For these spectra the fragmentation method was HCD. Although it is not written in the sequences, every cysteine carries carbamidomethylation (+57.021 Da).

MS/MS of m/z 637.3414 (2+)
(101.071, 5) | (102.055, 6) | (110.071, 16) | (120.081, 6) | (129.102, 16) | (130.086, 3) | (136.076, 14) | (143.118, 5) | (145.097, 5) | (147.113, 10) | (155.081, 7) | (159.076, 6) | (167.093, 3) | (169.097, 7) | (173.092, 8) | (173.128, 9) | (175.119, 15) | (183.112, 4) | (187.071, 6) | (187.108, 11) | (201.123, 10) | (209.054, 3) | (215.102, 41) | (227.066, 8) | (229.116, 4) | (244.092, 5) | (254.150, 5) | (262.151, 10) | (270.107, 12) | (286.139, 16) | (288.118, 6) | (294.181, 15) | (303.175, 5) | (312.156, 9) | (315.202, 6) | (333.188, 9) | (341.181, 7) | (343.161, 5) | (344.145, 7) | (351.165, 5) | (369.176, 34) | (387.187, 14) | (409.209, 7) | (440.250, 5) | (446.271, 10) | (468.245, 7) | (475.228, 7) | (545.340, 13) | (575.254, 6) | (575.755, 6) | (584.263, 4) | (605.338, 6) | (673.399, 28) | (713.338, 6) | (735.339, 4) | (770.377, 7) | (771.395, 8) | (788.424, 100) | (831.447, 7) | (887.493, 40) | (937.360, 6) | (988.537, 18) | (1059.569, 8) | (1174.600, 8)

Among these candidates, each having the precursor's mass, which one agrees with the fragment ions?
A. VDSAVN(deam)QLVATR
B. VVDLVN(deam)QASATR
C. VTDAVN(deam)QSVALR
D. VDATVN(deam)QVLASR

Candidate D: VDATVN(deam)QVLASR.

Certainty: 0.95
Annotation: 175.119 y1, 262.151 y2, 333.188 y3, 446.271 y4, 545.340 y5, 673.399 y6, 788.424 y7, 887.493 y8, 988.537 y9, 1059.569 y10, 1174.600 y11, 215.102 b2, 286.139 b3, 387.187 b4, 771.395 y7-NH3, 369.176 b4-H2O, 468.245 b5-H2O, 187.108 a2, 145.097 internal AT-CO, 155.081 internal AT-H2O, 159.076 internal AS, 173.092 internal AT, 173.128 internal TV-CO, 183.112 internal TV-H2O, 187.071 internal DA, 201.123 internal TV, 244.092 internal N(deam)Q, 270.107 internal DAT-H2O, 288.118 internal DAT, 343.161 internal VN(deam)Q, 101.071 Q immonium